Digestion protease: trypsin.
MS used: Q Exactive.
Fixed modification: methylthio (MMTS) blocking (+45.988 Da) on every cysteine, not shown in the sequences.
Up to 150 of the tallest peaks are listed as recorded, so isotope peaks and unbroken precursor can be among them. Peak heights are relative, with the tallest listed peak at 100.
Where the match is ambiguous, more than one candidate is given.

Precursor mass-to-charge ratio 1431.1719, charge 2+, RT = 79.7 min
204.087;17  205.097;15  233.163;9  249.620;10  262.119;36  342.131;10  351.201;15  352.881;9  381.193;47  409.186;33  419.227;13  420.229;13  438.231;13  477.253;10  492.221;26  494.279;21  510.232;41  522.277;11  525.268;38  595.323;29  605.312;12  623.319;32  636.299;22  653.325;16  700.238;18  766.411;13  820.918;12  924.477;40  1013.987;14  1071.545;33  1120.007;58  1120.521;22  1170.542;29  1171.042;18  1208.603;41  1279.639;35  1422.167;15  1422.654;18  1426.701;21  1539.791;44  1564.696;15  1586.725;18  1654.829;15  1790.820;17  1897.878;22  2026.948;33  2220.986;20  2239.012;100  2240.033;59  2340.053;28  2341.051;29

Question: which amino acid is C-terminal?
K, that is, lysine.

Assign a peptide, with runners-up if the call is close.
{"GFGFITPDEGGEDLFAHFSAIQSSGFK": "almost certain"}

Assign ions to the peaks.
ion	m/z
b2	205.097
b3	262.119
internal-PDE	342.131
y3	351.201
a4	381.193
b4	409.186
internal-GFIT	419.227
y4-H2O	420.229
y4	438.231
a5	494.279
b5	522.277
y5	525.268
a6	595.323
b6-H2O	605.312
b6	623.319
y6-NH3	636.299
y6	653.325
y7	766.411
y9	924.477
y19++	1013.987
y10	1071.545
y21++	1120.007
y22++	1170.542
y22++ iso1	1171.042
y11	1208.603
y12	1279.639
precursor-H2O++	1422.167
y13	1426.701
y14	1539.791
b15-H2O	1564.696
y15	1654.829
b17	1790.820
y18	1897.878
y19	2026.948
y21-H2O	2220.986
y21	2239.012
y21 iso1	2240.033
y22	2340.053
y22 iso1	2341.051